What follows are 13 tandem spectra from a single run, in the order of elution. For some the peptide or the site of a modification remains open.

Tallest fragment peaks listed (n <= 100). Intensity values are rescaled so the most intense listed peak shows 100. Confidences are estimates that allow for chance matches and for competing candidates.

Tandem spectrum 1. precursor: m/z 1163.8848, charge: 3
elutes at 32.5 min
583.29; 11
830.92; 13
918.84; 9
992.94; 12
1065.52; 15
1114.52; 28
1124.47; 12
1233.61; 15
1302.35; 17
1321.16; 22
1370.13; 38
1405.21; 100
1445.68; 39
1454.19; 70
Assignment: TGQPAQPAPSAQQPPRPPAS[Phospho]PDEPSVAASSVGSSR
Confidence: toss-up
Assignments: b6 = 583.29 | y22-H3PO4++ = 1065.52 | y22++ = 1114.52 | y13 = 1233.61 | y27-H3PO4++ = 1321.16 | y27++ = 1370.13 | y29-H3PO4++ = 1405.21 | y15 = 1445.68 | y29++ = 1454.19

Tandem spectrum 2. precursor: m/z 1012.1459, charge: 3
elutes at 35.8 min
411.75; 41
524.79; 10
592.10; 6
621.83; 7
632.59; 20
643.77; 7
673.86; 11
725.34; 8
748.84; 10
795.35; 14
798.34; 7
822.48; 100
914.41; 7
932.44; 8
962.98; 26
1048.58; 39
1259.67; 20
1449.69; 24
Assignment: ASLGTGTAS[Phospho]PRTSLEVS[Phospho]PNPEPPEKPVR
Confidence: long shot
Alternative assignments: AS[Phospho]LGTGTASPRTSLEVS[Phospho]PNPEPPEKPVR (long shot); AS[Phospho]LGTGTAS[Phospho]PRTSLEVSPNPEPPEKPVR (long shot)
The fragments leave the site open.
Assignments for the first candidate: y9++ = 524.79 | y11-NH3++ = 621.83 | y7 = 822.48 | y9 = 1048.58 | y11 = 1259.67

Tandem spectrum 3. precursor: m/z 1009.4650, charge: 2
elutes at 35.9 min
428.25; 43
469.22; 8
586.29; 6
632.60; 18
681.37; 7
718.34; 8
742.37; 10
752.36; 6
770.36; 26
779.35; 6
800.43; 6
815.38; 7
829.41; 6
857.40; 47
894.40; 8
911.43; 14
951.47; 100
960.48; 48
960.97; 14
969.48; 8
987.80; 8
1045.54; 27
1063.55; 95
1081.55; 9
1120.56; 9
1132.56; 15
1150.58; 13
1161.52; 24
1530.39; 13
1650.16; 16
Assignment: AMVSPFHSPPSTPSS[Phospho]PGVR
Confidence: likely
Assignments: y4 = 428.25 | internal SPFH = 469.22 | y7-H3PO4 = 681.37 | a7 = 742.37 | b7-H2O = 752.36 | b7 = 770.36 | y7 = 779.35 | y15++ = 815.38 | a8 = 829.41 | b8 = 857.40 | p-H3PO4++ = 960.48 | y11-H3PO4 = 1063.55 | y12-H3PO4 = 1150.58 | y11 = 1161.52

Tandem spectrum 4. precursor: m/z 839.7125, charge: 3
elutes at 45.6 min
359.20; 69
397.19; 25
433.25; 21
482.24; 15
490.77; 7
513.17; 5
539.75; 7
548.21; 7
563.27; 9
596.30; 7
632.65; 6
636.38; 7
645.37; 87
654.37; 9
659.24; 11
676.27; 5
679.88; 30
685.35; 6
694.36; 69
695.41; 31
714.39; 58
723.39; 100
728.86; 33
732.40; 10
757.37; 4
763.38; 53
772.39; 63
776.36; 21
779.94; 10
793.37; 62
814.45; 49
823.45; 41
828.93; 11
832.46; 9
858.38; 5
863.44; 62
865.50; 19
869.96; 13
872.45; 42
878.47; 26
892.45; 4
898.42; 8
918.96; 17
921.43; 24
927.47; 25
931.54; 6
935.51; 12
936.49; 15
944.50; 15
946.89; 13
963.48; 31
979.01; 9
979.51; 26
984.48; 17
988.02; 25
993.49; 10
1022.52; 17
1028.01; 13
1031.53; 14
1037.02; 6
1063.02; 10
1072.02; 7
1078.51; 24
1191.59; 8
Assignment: AGMSSNQSISS[Phospho]PVLDAVPRT[Phospho]PSR
Confidence: very likely
Assignments: y3 = 359.20 | y6++ = 397.19 | y8-H3PO4++ = 433.25 | y8++ = 482.24 | y9-H3PO4++ = 490.77 | y9++ = 539.75 | b6 = 548.21 | y10++ = 596.30 | y12-H3PO4++ = 645.37 | b7-NH3 = 659.24 | b7 = 676.27 | y12-H2O++ = 685.35 | y12++ = 694.36 | y13-H3PO4++ = 728.86 | y14-H3PO4++ = 772.39 | y6 = 793.37 | y15-H3PO4++ = 828.93 | b9-H2O = 858.38 | y8-H3PO4 = 865.50 | y16-H3PO4++ = 872.45 | y7 = 892.45 | y16++ = 921.43 | y17-H3PO4++ = 936.49 | y8 = 963.48 | y18-H3PO4++ = 993.49 | y19-H3PO4++ = 1037.02 | y9 = 1078.51 | y10 = 1191.59

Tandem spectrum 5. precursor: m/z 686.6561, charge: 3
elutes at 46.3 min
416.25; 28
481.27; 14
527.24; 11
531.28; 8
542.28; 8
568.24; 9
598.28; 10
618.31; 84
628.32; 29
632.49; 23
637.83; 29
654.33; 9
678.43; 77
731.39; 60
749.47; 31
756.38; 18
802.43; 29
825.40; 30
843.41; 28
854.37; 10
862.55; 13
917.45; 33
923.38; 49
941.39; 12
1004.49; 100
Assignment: TRPGS[Phospho]FQSLSDALSDTPAK
Confidence: likely
Alternative assignments: T[Phospho]RPGSFQSLSDALSDTPAK (long shot)
The fragments leave the site open.
Assignments for the first candidate: y4 = 416.25 | y5 = 531.28 | y6 = 618.31 | b6-H3PO4 = 628.32 | y7 = 731.39 | b7-H3PO4 = 756.38 | y8 = 802.43 | b8-H3PO4 = 843.41 | y9 = 917.45 | b8-H2O = 923.38 | b8 = 941.39 | y10 = 1004.49

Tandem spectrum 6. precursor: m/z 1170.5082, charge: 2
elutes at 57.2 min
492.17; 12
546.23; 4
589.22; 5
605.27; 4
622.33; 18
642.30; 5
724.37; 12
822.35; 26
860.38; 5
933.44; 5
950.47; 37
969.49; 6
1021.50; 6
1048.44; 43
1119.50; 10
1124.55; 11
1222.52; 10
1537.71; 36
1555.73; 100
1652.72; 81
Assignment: SAMDSPVPASMFAPEPSS[Phospho]PGAAR
Confidence: likely
Alternative assignments: SAMDSPVPASMFAPEPS[Phospho]SPGAAR (long shot)
The fragments leave the site open.
Assignments for the first candidate: b5 = 492.17 | b6 = 589.22 | internal PASMFA = 605.27 | y8-H3PO4 = 724.37 | y8 = 822.35 | y10-H3PO4 = 950.47 | y11-H3PO4 = 1021.50 | y10 = 1048.44 | y11 = 1119.50 | y16 = 1652.72

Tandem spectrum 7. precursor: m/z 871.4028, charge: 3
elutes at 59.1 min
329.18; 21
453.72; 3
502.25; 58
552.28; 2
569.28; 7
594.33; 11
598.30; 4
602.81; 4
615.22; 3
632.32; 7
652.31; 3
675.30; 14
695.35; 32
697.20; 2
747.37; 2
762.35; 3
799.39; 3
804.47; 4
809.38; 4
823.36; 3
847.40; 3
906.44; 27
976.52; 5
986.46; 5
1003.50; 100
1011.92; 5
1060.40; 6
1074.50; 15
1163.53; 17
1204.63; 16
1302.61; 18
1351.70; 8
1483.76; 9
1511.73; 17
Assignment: SRPALS[Phospho]PLGDIDFC[Carbamidomethyl]PPNPGPDGPR
Confidence: likely
Alternative assignments: S[Phospho]RPALSPLGDIDFC[Carbamidomethyl]PPNPGPDGPR (long shot)
The fragments leave the site open.
Assignments for the first candidate: y9++ = 453.72 | y10++ = 502.25 | b6-H3PO4 = 594.33 | y6 = 598.30 | y7 = 695.35 | b8-H3PO4 = 804.47 | y8 = 809.38 | y9 = 906.44 | b10-H3PO4 = 976.52 | y10-NH3 = 986.46 | y10 = 1003.50 | b10 = 1074.50 | y11 = 1163.53 | b12-H3PO4 = 1204.63 | b12 = 1302.61 | b13-H3PO4 = 1351.70 | b14-H3PO4 = 1511.73

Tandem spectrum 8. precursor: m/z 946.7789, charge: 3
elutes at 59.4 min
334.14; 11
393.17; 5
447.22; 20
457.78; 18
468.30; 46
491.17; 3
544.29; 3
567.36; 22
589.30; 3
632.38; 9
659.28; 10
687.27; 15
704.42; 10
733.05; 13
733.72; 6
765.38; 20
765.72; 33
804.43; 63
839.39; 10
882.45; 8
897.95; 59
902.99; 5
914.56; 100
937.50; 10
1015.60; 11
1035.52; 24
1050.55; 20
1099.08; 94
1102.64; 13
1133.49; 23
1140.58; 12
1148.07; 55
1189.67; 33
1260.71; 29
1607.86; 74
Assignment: ISYT[Phospho]PPES[Phospho]PVPSYASSTPLHVPVPR
Confidence: toss-up
Alternative assignments: IS[Phospho]YTPPES[Phospho]PVPSYASSTPLHVPVPR (long shot)
The fragments leave the site open.
Assignments for the first candidate: b4-H3PO4 = 447.22 | y8++ = 457.78 | y4 = 468.30 | y5 = 567.36 | internal PPES[Phospho]PV = 687.27 | y6 = 704.42 | y15++ = 804.43 | y8 = 914.56 | y9 = 1015.60 | y10 = 1102.64 | b10-H3PO4 = 1133.49 | y11 = 1189.67 | y12 = 1260.71 | y15 = 1607.86

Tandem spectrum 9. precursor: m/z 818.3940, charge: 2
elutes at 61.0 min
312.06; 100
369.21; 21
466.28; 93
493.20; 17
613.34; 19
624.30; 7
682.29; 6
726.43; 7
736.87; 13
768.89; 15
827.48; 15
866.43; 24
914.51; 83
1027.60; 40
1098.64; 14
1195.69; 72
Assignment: EGSS[Phospho]PALSTLFPPPR
Confidence: likely
Alternative assignments: EGS[Phospho]SPALSTLFPPPR (long shot)
The fragments leave the site open.
Assignments for the first candidate: internal PALS = 369.21 | y4 = 466.28 | y5 = 613.34 | b7-H3PO4 = 624.30 | y6 = 726.43 | y7 = 827.48 | y8 = 914.51 | y9 = 1027.60 | y10 = 1098.64 | y11 = 1195.69

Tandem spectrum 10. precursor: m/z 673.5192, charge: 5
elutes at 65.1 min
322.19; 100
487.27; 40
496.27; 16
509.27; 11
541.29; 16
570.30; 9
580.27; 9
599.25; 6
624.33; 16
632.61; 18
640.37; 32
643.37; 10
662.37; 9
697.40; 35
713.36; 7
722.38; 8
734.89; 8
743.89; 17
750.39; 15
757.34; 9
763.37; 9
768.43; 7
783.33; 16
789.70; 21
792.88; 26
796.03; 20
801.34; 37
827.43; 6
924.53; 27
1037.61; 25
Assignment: not identified

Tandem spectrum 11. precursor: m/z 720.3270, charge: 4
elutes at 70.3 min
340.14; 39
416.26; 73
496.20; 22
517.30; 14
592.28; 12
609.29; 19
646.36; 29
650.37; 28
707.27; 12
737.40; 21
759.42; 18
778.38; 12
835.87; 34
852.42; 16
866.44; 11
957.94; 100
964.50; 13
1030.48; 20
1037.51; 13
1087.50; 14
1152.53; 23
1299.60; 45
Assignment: S[Phospho]QSNPILGSPFFSHFDGQDSYAAAVR
Confidence: toss-up
Alternative assignments: SQS[Phospho]NPILGSPFFSHFDGQDSYAAAVR (long shot); SQSNPILGS[Phospho]PFFSHFDGQDSYAAAVR (long shot)
The fragments leave the site open.
Assignments for the first candidate: y4 = 416.26 | b6-H3PO4 = 609.29 | y6 = 650.37 | b6 = 707.27 | y7 = 737.40 | y15++ = 835.87 | y8 = 852.42 | b9-H3PO4 = 866.44 | y17++ = 957.94 | y10 = 1037.51 | y11 = 1152.53 | y12 = 1299.60

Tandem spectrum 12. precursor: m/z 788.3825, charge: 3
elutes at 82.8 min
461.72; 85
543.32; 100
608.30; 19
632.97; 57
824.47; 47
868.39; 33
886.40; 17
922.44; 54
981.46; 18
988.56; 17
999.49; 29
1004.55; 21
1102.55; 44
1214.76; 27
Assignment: FPLDYYSIPFPTPTT[Phospho]PLTGR
Confidence: toss-up
Alternative assignments: FPLDYYSIPFPTPT[Phospho]TPLTGR (long shot)
The fragments leave the site open.
Assignments for the first candidate: y8++ = 461.72 | y5 = 543.32 | y8-H3PO4 = 824.47 | b7-H2O = 868.39 | b7 = 886.40 | y8 = 922.44 | b8-H2O = 981.46 | b8 = 999.49

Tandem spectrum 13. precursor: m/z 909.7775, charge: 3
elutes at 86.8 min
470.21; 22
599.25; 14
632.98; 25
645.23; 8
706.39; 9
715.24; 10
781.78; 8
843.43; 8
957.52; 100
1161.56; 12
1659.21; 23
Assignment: [Acetyl]-TS[Phospho]FQEVPLQTSNFAHVIFQNVAK
Confidence: toss-up
Alternative assignments: [Acetyl]-T[Phospho]SFQEVPLQTSNFAHVIFQNVAK (long shot)
The fragments leave the site open.
Assignments for the first candidate: y6 = 706.39 | b5 = 715.24 | y15-H2O++ = 843.43 | y17++ = 957.52

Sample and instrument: Material from Homo sapiens was analysed. This study builds and validates an enrichment method, Response Marker Enrichment Analysis, for inferring the effects of drugs on cancer cells from proteomics data. In this phosphoproteomics set, three acute myeloid leukaemia cell lines (P31/FUJ, MV4-11, HL-60) were treated with cytarabine for 2, 6 or 24 hours or left as controls, in triplicate, to build compound activity marker signatures. Digestion of the proteins employed trypsin. Which instrument? Q Exactive.